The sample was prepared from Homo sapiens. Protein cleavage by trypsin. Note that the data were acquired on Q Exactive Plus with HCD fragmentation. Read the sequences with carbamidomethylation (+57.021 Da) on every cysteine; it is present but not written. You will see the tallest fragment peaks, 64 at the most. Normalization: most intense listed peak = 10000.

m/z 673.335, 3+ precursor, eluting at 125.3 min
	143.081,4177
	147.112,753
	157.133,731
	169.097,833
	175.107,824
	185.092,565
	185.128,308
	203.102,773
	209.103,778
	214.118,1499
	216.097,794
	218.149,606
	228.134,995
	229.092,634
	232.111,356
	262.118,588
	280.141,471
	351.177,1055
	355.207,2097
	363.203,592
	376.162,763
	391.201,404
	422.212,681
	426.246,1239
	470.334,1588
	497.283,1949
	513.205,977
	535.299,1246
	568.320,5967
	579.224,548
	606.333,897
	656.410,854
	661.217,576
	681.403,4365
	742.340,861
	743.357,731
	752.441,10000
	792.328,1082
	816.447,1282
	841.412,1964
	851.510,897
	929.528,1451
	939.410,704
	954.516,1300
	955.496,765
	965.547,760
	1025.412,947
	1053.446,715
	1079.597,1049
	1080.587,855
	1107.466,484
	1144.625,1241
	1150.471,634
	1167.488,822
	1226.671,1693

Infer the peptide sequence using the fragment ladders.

At charge 3+, a precursor m/z of 673.335 gives a neutral mass of 2016.983 Da.

Series: y; read from: C-terminus; start: water plus a proton (19.018):
y1 147.112: +128.094 = K
y2 218.149: +71.037 = A
y3 355.207: +137.058 = H
y4 426.246: +71.039 = A
y5 497.283: +71.037 = A
y6 568.320: +71.037 = A
y7 681.403: +113.083 = L/I
y8 752.441: +71.038 = A
y9 851.510: +99.069 = V
y10 965.547: +114.037 = N
y11 1079.597: +114.050 = N
y12 1226.671: +147.074 = F
Between the last y ion and the whole peptide (MH+): 791.32 = a stretch that the mass alone does not identify

From the N-terminus, the b series, with one proton (1.007) as its origin:
b2 143.081: +142.074 = a mass that would fit A + A
b3 214.118: +71.037 = A
b(n) 792.328: +578.210 = a stretch that the mass alone does not identify
b(n) 939.410: +147.082 = F
b(n) 1053.446: +114.036 = N
b(n) 1167.488: +114.042 = N

From these steps alone: [142.074 Da]A[578.210 Da]FNNVALAAAHAK. Any L could be I.

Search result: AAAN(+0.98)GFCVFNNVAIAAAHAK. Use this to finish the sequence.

142.074 Da is AA, whose residues add up to 142.074.
578.210 Da is N(+0.98)GFC(+57.02)V, whose residues add up to 578.216.
Whole peptide: calculated 2016.984 Da, measured 2016.983.

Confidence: 95%
Fragment annotation:
  143.081 b2
  147.112 y1
  157.133 int(AI-CO)
  185.128 int(AI)
  209.103 int(AH)
  214.118 b3
  218.149 y2
  229.092 int(NN)
  262.118 int(FN)
  280.141 int(AAH)
  351.177 int(AAAH)
  355.207 y3
  376.162 int(FNN)
  426.246 y4
  497.283 y5
  568.320 y6
  681.403 y7
  752.441 y8
  792.328 b8
  851.510 y9
  939.410 b9
  965.547 y10
  1053.446 b10
  1079.597 y11
  1150.471 b11-NH3
  1167.488 b11
  1226.671 y12